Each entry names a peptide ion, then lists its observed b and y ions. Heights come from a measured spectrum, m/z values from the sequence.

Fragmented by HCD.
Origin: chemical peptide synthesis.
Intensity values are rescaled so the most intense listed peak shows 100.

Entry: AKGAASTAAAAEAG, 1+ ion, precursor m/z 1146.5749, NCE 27
mass=399.235, height=9 <b5>
mass=587.315, height=14 <b7>
mass=658.352, height=34 <b8>
mass=729.389, height=46 <b9>
mass=800.426, height=78 <b10>
mass=871.463, height=71 <b11>
mass=1000.506, height=100 <b12>
mass=1071.543, height=79 <b13>

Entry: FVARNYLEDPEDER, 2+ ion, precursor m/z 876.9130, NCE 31
mass=175.119, height=12 <y1>
mass=247.144, height=2 <b2>
mass=304.162, height=57 <y2>
mass=419.188, height=5 <y3>
mass=474.282, height=3 <b4>
mass=645.284, height=100 <y5>
mass=751.389, height=1 <b6>
mass=760.311, height=4 <y6>
mass=864.473, height=2 <b7>
mass=889.353, height=2 <y7>
mass=993.515, height=6 <b8>
mass=1002.437, height=2 <y8>
mass=1108.542, height=80 <b9>
mass=1279.544, height=2 <y10>
mass=1334.638, height=2 <b11>
mass=1449.664, height=16 <b12>
mass=1578.707, height=2 <b13>

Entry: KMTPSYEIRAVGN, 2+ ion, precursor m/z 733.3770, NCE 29
mass=133.061, height=5 <y1>
mass=190.082, height=4 <y2>
mass=260.143, height=22 <b2>
mass=361.190, height=41 <b3>
mass=516.289, height=7 <y5>
mass=545.275, height=3 <b5>
mass=553.285, height=20 <y10(2+)>
mass=553.787, height=8 <b9(2+)>
mass=589.305, height=2 <b10(2+)>
mass=603.809, height=24 <y11(2+)>
mass=629.373, height=13 <y6>
mass=638.840, height=9 <b11(2+)>
mass=667.350, height=5 <b12(2+)>
mass=708.339, height=1 <b6>
mass=758.416, height=9 <y7>
mass=837.381, height=3 <b7>
mass=921.479, height=9 <y8>
mass=950.465, height=1 <b8>
mass=1008.511, height=11 <y9>
mass=1105.564, height=100 <y10>
mass=1106.566, height=33 <b9>
mass=1206.611, height=33 <y11>
mass=1337.652, height=14 <y12>

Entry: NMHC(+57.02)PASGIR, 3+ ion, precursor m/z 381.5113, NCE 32
mass=175.119, height=24 <y1>
mass=216.632, height=2 <y4(2+)>
mass=272.094, height=3 <b4(2+)>
mass=288.203, height=6 <y2>
mass=300.677, height=2 <y6(2+)>
mass=345.224, height=27 <y3>
mass=383.150, height=12 <b3>
mass=432.257, height=100 <y4>
mass=449.222, height=2 <y8(2+)>
mass=503.294, height=17 <y5>
mass=543.180, height=24 <b4>
mass=600.346, height=26 <y6>
mass=760.377, height=10 <y7>

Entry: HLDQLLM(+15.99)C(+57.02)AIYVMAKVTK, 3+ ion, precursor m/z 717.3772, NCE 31
mass=147.113, height=15 <y1>
mass=248.160, height=12 <y2>
mass=251.150, height=19 <b2>
mass=304.164, height=4 <b5(2+)>
mass=339.204, height=2 <y6(2+)>
mass=347.229, height=10 <y3>
mass=360.706, height=19 <b6(2+)>
mass=388.739, height=4 <y7(2+)>
mass=434.223, height=40 <b7(2+)>
mass=470.270, height=17 <y8(2+)>
mass=475.324, height=4 <y4>
mass=494.236, height=13 <b4>
mass=514.239, height=15 <b8(2+)>
mass=526.812, height=4 <y9(2+)>
mass=546.361, height=17 <y5>
mass=549.757, height=15 <b9(2+)>
mass=606.299, height=12 <b10(2+)>
mass=607.320, height=42 <b5>
mass=642.346, height=6 <y11(2+)>
mass=677.401, height=52 <y6>
mass=687.831, height=4 <b11(2+)>
mass=715.864, height=12 <y12(2+)>
mass=720.404, height=67 <b6>
mass=737.365, height=4 <b12(2+)>
mass=776.470, height=44 <y7>
mass=867.439, height=31 <b7>
mass=939.533, height=100 <y8>
mass=1052.617, height=42 <y9>
mass=1098.507, height=38 <b9>
mass=1123.654, height=13 <y10>
mass=1211.591, height=21 <b10>
mass=1283.685, height=10 <y11>

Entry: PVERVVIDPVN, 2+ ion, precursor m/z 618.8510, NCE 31
mass=133.061, height=34 <y1>
mass=197.128, height=20 <b2>
mass=232.129, height=5 <y2>
mass=326.171, height=2 <b3>
mass=329.182, height=29 <y3>
mass=340.708, height=6 <b6(2+)>
mass=397.250, height=4 <b7(2+)>
mass=444.209, height=10 <y4>
mass=454.764, height=60 <b8(2+)>
mass=482.272, height=2 <b4>
mass=503.290, height=32 <b9(2+)>
mass=552.824, height=2 <b10(2+)>
mass=557.293, height=2 <y5>
mass=581.341, height=3 <b5>
mass=680.409, height=14 <b6>
mass=793.493, height=25 <b7>
mass=908.520, height=100 <b8>
mass=1005.573, height=10 <b9>
mass=1040.573, height=3 <y9>
mass=1104.641, height=19 <b10>

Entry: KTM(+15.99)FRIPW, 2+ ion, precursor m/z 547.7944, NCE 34
mass=205.097, height=12 <y1>
mass=230.150, height=10 <b2>
mass=302.150, height=100 <y2>
mass=340.681, height=5 <b5(2+)>
mass=397.223, height=4 <b6(2+)>
mass=415.234, height=6 <y3>
mass=445.749, height=10 <b7(2+)>
mass=483.747, height=4 <y7(2+)>
mass=571.335, height=16 <y4>
mass=680.355, height=14 <b5>
mass=718.404, height=40 <y5>
mass=793.439, height=17 <b6>
mass=865.439, height=48 <y6>
mass=966.487, height=84 <y7>

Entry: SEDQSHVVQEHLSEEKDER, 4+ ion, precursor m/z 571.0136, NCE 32
mass=175.119, height=9 <y1>
mass=217.082, height=38 <b2>
mass=274.145, height=2 <y4(2+)>
mass=304.162, height=45 <y2>
mass=332.109, height=6 <b3>
mass=338.667, height=7 <y5(2+)>
mass=342.633, height=2 <b6(2+)>
mass=381.519, height=2 <y9(3+)>
mass=419.188, height=10 <y3>
mass=446.704, height=4 <y7(2+)>
mass=500.243, height=1 <y12(3+)>
mass=503.246, height=8 <y8(2+)>
mass=533.265, height=2 <y13(3+)>
mass=547.283, height=6 <y4>
mass=571.775, height=34 <y9(2+)>
mass=578.952, height=11 <y14(3+)>
mass=607.962, height=16 <y15(3+)>
mass=636.297, height=7 <y10(2+)>
mass=638.781, height=3 <b11(2+)>
mass=650.649, height=5 <y16(3+)>
mass=659.964, height=2 <b17(3+)>
mass=676.326, height=5 <y5>
mass=688.991, height=100 <y17(3+)>
mass=695.323, height=4 <b12(2+)>
mass=700.326, height=9 <y11(2+)>
mass=732.005, height=16 <y18(3+)>
mass=749.860, height=21 <y12(2+)>
mass=783.327, height=3 <b7>
mass=799.394, height=16 <y13(2+)>
mass=803.361, height=3 <b14(2+)>
mass=805.369, height=4 <y6>
mass=867.924, height=8 <y14(2+)>
mass=882.395, height=7 <b8>
mass=892.401, height=26 <y7>
mass=911.440, height=8 <y15(2+)>
mass=1005.485, height=8 <y8>
mass=1142.544, height=2 <y9>

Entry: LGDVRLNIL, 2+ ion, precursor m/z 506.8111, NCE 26
mass=132.102, height=33 <y1>
mass=171.113, height=13 <b2>
mass=245.186, height=16 <y2>
mass=286.140, height=10 <b3>
mass=384.722, height=43 <b7(2+)>
mass=441.264, height=18 <b8(2+)>
mass=541.309, height=9 <b5>
mass=628.414, height=13 <y5>
mass=654.393, height=8 <b6>
mass=727.482, height=14 <y6>
mass=768.436, height=100 <b7>
mass=842.509, height=30 <y7>
mass=881.520, height=56 <b8>
mass=899.531, height=61 <y8>

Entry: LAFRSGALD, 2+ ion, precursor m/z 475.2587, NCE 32
mass=134.045, height=21 <y1>
mass=185.128, height=12 <b2>
mass=247.129, height=11 <y2>
mass=316.679, height=1 <b6(2+)>
mass=352.198, height=1 <b7(2+)>
mass=488.298, height=4 <b4>
mass=618.321, height=6 <y6>
mass=632.352, height=15 <b6>
mass=703.389, height=100 <b7>
mass=765.389, height=55 <y7>
mass=816.473, height=14 <b8>
mass=836.426, height=37 <y8>

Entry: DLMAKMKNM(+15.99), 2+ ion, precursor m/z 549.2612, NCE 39
mass=166.053, height=28 <y1>
mass=229.118, height=100 <b2>
mass=280.096, height=32 <y2>
mass=334.167, height=9 <y5(2+)>
mass=360.159, height=26 <b3>
mass=369.685, height=12 <y6(2+)>
mass=408.191, height=36 <y3>
mass=431.196, height=8 <b4>
mass=435.206, height=23 <y7(2+)>
mass=466.738, height=2 <b8(2+)>
mass=491.748, height=5 <y8(2+)>
mass=539.232, height=44 <y4>
mass=559.291, height=2 <b5>
mass=667.327, height=29 <y5>
mass=690.331, height=7 <b6>
mass=738.364, height=39 <y6>
mass=818.426, height=2 <b7>
mass=869.404, height=19 <y7>
mass=932.469, height=1 <b8>

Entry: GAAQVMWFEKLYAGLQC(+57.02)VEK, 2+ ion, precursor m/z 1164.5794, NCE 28
mass=200.103, height=43 <b3>
mass=276.155, height=29 <y2>
mass=328.162, height=43 <b4>
mass=375.224, height=29 <y3>
mass=427.230, height=57 <b5>
mass=535.254, height=57 <y4>
mass=558.270, height=57 <b6>
mass=663.313, height=43 <y5>
mass=744.350, height=57 <b7>
mass=776.397, height=14 <y6>
mass=833.419, height=86 <y7>
mass=885.948, height=29 <y14(2+)>
mass=891.418, height=29 <b8>
mass=904.456, height=71 <y8>
mass=951.468, height=29 <y15(2+)>
mass=1001.002, height=29 <y16(2+)>
mass=1020.461, height=29 <b9>
mass=1065.031, height=14 <y17(2+)>
mass=1067.519, height=100 <y9>
mass=1100.550, height=29 <y18(2+)>
mass=1148.556, height=29 <b10>
mass=1180.603, height=71 <y10>
mass=1261.640, height=43 <b11>
mass=1308.698, height=29 <y11>
mass=1424.703, height=29 <b12>
mass=1437.741, height=43 <y12>
mass=1495.740, height=29 <b13>
mass=1584.809, height=29 <y13>

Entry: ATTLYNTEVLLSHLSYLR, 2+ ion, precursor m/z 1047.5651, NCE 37
mass=173.092, height=10 <b2>
mass=175.119, height=40 <y1>
mass=274.140, height=35 <b3>
mass=288.203, height=13 <y2>
mass=387.224, height=21 <b4>
mass=451.266, height=29 <y3>
mass=538.298, height=46 <y4>
mass=651.382, height=33 <y5>
mass=765.378, height=4 <b7>
mass=788.441, height=42 <y6>
mass=875.473, height=100 <y7>
mass=988.557, height=81 <y8>
mass=1101.641, height=88 <y9>
mass=1200.710, height=65 <y10>
mass=1329.753, height=46 <y11>
mass=1430.800, height=40 <y12>
mass=1544.843, height=52 <y13>
mass=1707.906, height=35 <y14>